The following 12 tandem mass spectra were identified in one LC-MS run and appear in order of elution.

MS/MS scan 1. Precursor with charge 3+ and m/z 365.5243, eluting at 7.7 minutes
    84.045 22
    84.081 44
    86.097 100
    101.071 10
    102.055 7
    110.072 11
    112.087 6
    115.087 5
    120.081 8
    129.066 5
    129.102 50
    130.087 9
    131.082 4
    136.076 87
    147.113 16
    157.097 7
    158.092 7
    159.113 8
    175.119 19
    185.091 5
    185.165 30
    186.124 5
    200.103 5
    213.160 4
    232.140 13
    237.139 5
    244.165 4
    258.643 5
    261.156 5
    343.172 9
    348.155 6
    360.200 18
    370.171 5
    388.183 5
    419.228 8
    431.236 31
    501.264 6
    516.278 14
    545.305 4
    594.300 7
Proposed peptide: GKDSLYAQGR (prob. 0.99)
Assigned peaks:
- Imm-Q-NH3, 84.045
- Imm-K-NH3, 84.081
- Imm-L/I, 86.097
- Imm-Q, 101.071
- Imm-R-NH3, 112.087
- Imm-Y, 136.076
- y1-NH3, 158.092
- y1, 175.119
- b2, 186.124
- int(AQ), 200.103
- y2, 232.140
- y3-NH3, 343.172
- y3, 360.200
- b4-H2O, 370.171
- b4, 388.183
- y4, 431.236
- b5, 501.264
- y5, 594.300

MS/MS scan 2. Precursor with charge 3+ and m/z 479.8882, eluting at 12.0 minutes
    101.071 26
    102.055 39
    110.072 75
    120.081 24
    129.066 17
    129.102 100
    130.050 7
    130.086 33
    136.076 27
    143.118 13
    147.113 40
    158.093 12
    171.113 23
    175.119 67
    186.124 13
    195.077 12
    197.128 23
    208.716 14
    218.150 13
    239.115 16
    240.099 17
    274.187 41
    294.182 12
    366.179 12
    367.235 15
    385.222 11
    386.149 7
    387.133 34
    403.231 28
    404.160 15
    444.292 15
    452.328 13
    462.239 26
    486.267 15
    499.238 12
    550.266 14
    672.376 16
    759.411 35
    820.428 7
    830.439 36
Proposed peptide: QQM[Oxidation]LENQM[Oxidation]EVR (prob. 0.99)
Assigned peaks:
- a1, 101.071
- Imm-E, 102.055
- y1-NH3, 158.093
- y1, 175.119
- b2-H2O, 239.115
- b2-NH3, 240.099
- y2, 274.187
- y3-H2O, 385.222
- b3-H2O, 386.149
- b3-NH3, 387.133
- y3, 403.231
- b3, 404.160
- y4-CH4SO, 486.267
- b4-H2O, 499.238
- y4, 550.266

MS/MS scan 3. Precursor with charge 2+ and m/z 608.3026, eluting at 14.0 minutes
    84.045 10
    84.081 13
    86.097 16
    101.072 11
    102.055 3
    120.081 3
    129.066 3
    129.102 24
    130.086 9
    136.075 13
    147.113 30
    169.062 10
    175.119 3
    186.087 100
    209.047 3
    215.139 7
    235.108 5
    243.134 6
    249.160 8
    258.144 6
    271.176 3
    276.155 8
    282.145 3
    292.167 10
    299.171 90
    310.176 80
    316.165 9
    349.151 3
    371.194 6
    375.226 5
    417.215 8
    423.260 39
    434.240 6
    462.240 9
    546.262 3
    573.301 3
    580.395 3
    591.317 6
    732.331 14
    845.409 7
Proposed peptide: LEQLGEENQR (prob. 0.90)
Assigned peaks:
- Imm-E-H2O, 84.045
- Imm-L/I, 86.097
- Imm-Q, 101.072
- Imm-E, 102.055
- y1, 175.119
- a2, 215.139
- b2, 243.134
- b3, 371.194
- y3, 417.215
- y4, 546.262
- y6, 732.331
- y7, 845.409

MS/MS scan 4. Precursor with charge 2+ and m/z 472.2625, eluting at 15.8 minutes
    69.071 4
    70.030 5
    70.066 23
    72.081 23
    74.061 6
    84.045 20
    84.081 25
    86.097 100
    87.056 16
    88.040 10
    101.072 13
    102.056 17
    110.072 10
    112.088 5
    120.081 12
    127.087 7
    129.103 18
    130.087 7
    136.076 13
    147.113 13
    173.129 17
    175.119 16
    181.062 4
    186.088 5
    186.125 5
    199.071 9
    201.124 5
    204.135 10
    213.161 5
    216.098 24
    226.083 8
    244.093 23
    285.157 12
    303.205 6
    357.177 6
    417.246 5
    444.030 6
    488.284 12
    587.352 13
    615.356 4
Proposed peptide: NEIVANVGK (prob. 0.99)
Assigned peaks:
- Imm-V, 72.081
- Imm-E-H2O, 84.045
- Imm-K-NH3, 84.081
- Imm-L/I, 86.097
- a1, 87.056
- Imm-E, 102.056
- y1-H2O, 129.103
- y1-NH3, 130.087
- y1, 147.113
- int(AN), 186.088
- y2-H2O, 186.125
- y2, 204.135
- int(IV), 213.161
- a2, 216.098
- b2-H2O, 226.083
- b2, 244.093
- int(VAN), 285.157
- y3, 303.205
- b3, 357.177
- y4, 417.246
- y5, 488.284
- y6, 587.352

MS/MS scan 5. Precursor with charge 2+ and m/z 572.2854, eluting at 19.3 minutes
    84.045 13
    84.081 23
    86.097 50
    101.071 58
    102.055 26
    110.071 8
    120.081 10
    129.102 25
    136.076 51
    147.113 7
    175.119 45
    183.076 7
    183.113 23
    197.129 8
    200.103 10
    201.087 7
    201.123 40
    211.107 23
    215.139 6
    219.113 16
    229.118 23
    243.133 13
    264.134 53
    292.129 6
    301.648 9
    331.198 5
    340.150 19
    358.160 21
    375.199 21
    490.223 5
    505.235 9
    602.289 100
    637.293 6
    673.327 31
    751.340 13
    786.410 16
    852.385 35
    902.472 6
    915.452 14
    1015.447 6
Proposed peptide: EVELAPGASDR (prob. 0.99)
Assigned peaks:
- Imm-E-H2O, 84.045
- Imm-L/I, 86.097
- a1, 102.055
- y1, 175.119
- a2, 201.123
- b2-H2O, 211.107
- int(EL-CO), 215.139
- b2, 229.118
- int(EL), 243.133
- y6++, 301.648
- b3-H2O, 340.150
- b3, 358.160
- y5, 505.235
- y6, 602.289
- y7, 673.327
- y8, 786.410
- y9, 915.452

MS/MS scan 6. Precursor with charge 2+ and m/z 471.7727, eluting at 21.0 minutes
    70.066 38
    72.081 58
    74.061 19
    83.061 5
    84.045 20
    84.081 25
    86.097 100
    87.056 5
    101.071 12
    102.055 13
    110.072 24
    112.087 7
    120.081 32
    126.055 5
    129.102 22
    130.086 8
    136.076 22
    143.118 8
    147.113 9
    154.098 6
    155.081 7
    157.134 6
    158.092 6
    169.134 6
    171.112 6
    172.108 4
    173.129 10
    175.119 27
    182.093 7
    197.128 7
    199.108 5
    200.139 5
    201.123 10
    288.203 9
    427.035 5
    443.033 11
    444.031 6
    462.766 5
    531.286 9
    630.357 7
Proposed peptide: QALVENLR (prob. 0.99)
Assigned peaks:
- Imm-V, 72.081
- Imm-E-H2O, 84.045
- Imm-L/I, 86.097
- Imm-N, 87.056
- a1, 101.071
- Imm-E, 102.055
- Imm-R-NH3, 112.087
- y1-NH3, 158.092
- a2, 172.108
- y1, 175.119
- b2-H2O, 182.093
- y2, 288.203
- p-H2O++, 462.766
- y4, 531.286
- y5, 630.357

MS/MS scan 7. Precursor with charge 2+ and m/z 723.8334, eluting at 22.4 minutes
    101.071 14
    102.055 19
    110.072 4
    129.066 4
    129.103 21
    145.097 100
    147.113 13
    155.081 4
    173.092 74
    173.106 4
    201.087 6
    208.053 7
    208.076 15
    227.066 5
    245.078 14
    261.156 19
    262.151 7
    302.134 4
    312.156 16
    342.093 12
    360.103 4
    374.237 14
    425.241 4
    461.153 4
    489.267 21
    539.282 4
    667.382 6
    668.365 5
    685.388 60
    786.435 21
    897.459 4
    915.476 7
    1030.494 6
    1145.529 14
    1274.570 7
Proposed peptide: TAEDDETPVDLNK (prob. 0.99)
Assigned peaks:
- Imm-E, 102.055
- y1-H2O, 129.103
- a2, 145.097
- y1, 147.113
- b2-H2O, 155.081
- b2, 173.092
- int(AE), 201.087
- int(ED-H2O), 227.066
- int(ED), 245.078
- y2, 261.156
- b3, 302.134
- int(PVD), 312.156
- int(EDD-H2O), 342.093
- int(EDD), 360.103
- y3, 374.237
- int(PVDL), 425.241
- int(DDET), 461.153
- y4, 489.267
- int(PVDLN), 539.282
- y6-H2O, 667.382
- y6-NH3, 668.365
- y6, 685.388
- y7, 786.435
- y8-H2O, 897.459
- y8, 915.476
- y9, 1030.494
- y10, 1145.529
- y11, 1274.570

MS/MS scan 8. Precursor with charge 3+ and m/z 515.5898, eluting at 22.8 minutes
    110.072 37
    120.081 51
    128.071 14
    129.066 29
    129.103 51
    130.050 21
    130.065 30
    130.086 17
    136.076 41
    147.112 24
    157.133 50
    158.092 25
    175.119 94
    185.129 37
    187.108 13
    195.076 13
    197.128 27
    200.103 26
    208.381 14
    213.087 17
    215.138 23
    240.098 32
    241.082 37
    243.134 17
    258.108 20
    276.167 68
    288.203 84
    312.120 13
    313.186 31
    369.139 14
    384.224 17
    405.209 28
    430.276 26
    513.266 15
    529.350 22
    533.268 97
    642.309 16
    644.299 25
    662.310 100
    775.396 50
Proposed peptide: LAQAEEQLEQETR (prob. 0.99)
Assigned peaks:
- a2, 157.133
- y1-NH3, 158.092
- y1, 175.119
- b2, 185.129
- int(AQ), 200.103
- int(LE-CO), 215.138
- int(EQ-H2O), 240.098
- int(LE), 243.134
- int(EQ), 258.108
- y2, 276.167
- b3, 313.186
- b4, 384.224
- y3, 405.209
- b5, 513.266
- y4, 533.268
- b6, 642.309
- y5-H2O, 644.299
- y5, 662.310
- y6, 775.396

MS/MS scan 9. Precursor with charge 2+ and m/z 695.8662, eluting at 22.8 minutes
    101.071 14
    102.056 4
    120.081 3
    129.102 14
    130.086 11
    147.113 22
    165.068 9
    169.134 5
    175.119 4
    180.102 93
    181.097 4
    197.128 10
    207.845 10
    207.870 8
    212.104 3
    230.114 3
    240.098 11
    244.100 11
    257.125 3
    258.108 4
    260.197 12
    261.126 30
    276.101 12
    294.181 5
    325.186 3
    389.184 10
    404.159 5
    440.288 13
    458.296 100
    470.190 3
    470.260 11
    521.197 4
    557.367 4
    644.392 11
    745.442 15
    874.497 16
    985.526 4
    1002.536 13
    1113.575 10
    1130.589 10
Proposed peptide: IM[Oxidation]QQETSVPTLK (prob. 0.99)
Assigned peaks:
- Imm-Q, 101.071
- Imm-E, 102.056
- y1-H2O, 129.102
- y1-NH3, 130.086
- y1, 147.113
- b2-CH4SO, 197.128
- int(QE-CO), 230.114
- int(QE-H2O), 240.098
- int(QQ), 257.125
- int(QE), 258.108
- y2, 260.197
- b2, 261.126
- int(M[Oxidation]Q), 276.101
- b3-CH4SO, 325.186
- b3, 389.184
- int(M[Oxidation]QQ), 404.159
- y4-H2O, 440.288
- y4, 458.296
- y5, 557.367
- y6, 644.392
- y7, 745.442
- y8, 874.497
- y9-NH3, 985.526
- y9, 1002.536
- y10-NH3, 1113.575
- y10, 1130.589

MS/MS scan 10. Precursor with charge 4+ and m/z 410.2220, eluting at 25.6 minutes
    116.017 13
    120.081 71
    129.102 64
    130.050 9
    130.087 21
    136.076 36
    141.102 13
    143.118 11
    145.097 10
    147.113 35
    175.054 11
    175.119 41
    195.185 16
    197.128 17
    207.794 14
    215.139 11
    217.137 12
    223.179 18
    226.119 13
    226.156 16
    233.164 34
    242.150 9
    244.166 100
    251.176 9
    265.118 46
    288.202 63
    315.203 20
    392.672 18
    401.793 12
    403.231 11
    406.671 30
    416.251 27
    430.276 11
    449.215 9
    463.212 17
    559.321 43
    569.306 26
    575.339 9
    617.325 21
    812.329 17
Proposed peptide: DKEAC[Carbamidomethyl]AHLLAITAPK (prob. 0.90)
Assigned peaks:
- y1-H2O, 129.102
- y1-NH3, 130.087
- y1, 147.113
- b2-H2O, 226.119
- y2-H2O, 226.156
- y2, 244.166
- y3, 315.203
- b7++, 406.671
- y4, 416.251
- b8++, 463.212
- b7, 812.329

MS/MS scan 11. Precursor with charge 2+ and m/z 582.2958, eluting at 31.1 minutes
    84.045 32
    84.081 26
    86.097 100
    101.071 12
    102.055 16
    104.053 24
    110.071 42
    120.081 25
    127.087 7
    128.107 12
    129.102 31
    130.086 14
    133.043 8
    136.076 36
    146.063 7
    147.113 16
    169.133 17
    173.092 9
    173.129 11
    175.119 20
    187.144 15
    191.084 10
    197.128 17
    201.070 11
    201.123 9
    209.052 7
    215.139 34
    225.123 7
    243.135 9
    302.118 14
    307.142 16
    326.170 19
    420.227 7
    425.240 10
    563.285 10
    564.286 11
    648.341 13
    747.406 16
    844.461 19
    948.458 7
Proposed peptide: MSTPVEVLC[Carbamidomethyl]K (prob. 0.99)
Assigned peaks:
- Imm-E-H2O, 84.045
- Imm-K-NH3, 84.081
- Imm-L/I, 86.097
- Imm-E, 102.055
- Imm-M, 104.053
- y1-H2O, 129.102
- y1-NH3, 130.086
- Imm-C(cam), 133.043
- y1, 147.113
- a2, 191.084
- b2-H2O, 201.070
- b3-H2O, 302.118
- y2, 307.142
- int(PVE), 326.170
- y3, 420.227
- int(PVEV), 425.240
- y5, 648.341
- y6, 747.406
- y7, 844.461

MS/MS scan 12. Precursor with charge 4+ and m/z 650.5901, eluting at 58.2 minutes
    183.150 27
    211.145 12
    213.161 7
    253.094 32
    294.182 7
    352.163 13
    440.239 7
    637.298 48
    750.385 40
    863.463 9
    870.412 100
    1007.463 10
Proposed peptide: DHVGVEILTPLFGTLHPGFYGSSR (prob. 0.90)
Assigned peaks:
- int(PL-CO), 183.150
- int(PL), 211.145
- b2, 253.094
- b3, 352.163
- b6, 637.298
- b7, 750.385
- b8, 863.463
- y8, 870.412
- y9, 1007.463

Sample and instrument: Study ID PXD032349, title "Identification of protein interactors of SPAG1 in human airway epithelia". The sample material stems from Homo sapiens. Proteolysis was carried out with trypsin. MS/MS on Q Exactive HF, fragmentation by HCD.